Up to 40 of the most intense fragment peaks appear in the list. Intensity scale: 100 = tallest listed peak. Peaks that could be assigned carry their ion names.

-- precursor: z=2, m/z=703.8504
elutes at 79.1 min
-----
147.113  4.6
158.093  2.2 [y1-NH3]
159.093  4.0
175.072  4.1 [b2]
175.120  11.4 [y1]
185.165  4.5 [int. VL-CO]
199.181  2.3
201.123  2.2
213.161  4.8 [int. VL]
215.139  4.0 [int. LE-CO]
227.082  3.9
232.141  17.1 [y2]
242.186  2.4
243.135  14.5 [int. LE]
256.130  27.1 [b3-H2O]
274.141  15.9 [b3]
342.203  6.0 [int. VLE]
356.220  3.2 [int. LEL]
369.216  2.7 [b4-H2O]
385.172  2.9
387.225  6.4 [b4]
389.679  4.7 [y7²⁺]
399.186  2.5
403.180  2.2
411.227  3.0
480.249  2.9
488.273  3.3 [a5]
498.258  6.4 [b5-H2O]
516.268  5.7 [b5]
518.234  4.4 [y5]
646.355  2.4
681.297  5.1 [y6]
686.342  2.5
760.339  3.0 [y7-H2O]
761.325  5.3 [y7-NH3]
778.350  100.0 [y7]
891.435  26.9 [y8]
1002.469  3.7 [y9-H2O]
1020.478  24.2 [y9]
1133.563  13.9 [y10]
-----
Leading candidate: SSVLELPYGNDGR, 0.99
Molecular formula: C60H95N17O22 | Calculated mass: 1405.6838 Da | Error: +1.8 ppm | Intensity explained: 90% | Bonds covered: 9 of 12 | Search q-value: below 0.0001 | Source protein: Serpin-7 (100272173, C0J8F8) | Residues: 237-249 | Observed mass: 1405.686 Da | Order not shown by the fragments: G9-D11

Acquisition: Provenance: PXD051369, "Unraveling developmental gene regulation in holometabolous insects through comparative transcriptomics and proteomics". Source species: Bombyx mori. Sample conditions: material: whole animal; time: pupa, day 3 post-pupation; stage: pupa. Peptides were generated by digestion with trypsin. Acquired on Orbitrap Exploris 480 with HCD.